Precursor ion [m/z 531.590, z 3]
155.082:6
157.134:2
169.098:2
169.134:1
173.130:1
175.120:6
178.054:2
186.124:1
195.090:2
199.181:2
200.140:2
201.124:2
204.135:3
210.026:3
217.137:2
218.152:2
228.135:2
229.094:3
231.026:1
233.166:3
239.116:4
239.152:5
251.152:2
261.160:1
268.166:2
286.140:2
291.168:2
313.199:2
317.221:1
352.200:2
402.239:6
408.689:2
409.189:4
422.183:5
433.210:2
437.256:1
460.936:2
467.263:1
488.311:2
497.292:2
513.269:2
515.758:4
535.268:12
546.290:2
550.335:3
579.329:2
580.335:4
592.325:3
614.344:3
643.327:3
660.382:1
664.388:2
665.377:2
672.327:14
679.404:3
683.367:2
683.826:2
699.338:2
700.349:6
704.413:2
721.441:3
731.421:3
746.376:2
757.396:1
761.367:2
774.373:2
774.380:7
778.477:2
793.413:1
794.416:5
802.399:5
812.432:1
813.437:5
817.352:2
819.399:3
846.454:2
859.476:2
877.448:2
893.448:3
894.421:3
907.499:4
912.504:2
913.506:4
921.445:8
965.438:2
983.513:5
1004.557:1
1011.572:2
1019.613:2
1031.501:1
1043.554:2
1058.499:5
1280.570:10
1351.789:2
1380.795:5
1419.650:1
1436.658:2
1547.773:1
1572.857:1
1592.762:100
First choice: (+57.02)-VRPGFC(+57.02)FHLC(+57.02)SR [80%]
Precursor neutral mass: 1591.748 Da
Explained peaks: {"175.120": "y1", "422.183": "y3", "535.268": "y4", "672.327": "y5", "819.399": "y6", "1280.570": "y10", "1436.658": "y11", "313.199": "b2", "614.344": "b5", "774.373": "b6", "921.445": "b7", "1058.499": "b8", "1419.650": "y11-NH3", "746.376": "a6", "893.448": "a7", "1592.762": "parent"}

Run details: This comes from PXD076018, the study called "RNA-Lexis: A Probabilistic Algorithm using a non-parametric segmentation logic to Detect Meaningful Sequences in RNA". Species: Homo sapiens. The protease here was trypsin. Instrument used: Orbitrap Exploris 480. Fragment m/z values are singly charged equivalents where a charge could be assigned, and as recorded otherwise.